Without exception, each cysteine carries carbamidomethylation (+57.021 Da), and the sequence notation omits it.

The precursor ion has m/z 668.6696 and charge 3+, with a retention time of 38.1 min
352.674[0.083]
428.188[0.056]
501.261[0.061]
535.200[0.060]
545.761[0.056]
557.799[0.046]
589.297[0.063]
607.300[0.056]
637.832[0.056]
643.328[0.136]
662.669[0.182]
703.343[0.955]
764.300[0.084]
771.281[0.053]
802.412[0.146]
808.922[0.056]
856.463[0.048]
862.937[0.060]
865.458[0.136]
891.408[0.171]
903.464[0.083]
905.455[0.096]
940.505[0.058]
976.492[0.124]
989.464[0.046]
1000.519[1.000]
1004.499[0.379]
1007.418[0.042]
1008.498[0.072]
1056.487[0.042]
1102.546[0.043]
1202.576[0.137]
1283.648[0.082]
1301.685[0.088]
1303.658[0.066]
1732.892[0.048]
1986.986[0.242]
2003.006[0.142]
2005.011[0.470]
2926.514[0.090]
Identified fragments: y6 (703.343); y7 +V (802.412); y8 +T (903.464); y9 +P (1000.519); y14++ (808.922); y15++ +L (865.458); b4 (535.200); b7 +LDK (891.408); b8 +I (1004.499); b10 +PT (1202.576); b11 +V (1301.685); y15-H2O++ (856.463); b11-H2O (1283.648); a8 (976.492); precursor-H2O+++ (662.669)
Interpretation: CNLM[Oxidation]LDKIPTVPMAQEK
Match confidence: 99%
PTMs: oxidation on M4 | Molecular formula: C85H146N22O27S3 | Error: -1.0 ppm | Explained intensity: 62% | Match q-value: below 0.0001 | From protein: RagB/SusD domain protein (Fjoh_4815, A5FAF6) | Residues: 118-134 | Species: Flavobacterium johnsoniae | Precursor neutral mass: 2002.987 Da | Order not fixed by the main ion series: C1-N2, L5-K7, P12-K17

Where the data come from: Sample species: Flavobacterium johnsoniae. Digestion protease: trypsin. The experiment used timsTOF Pro as its mass spectrometer.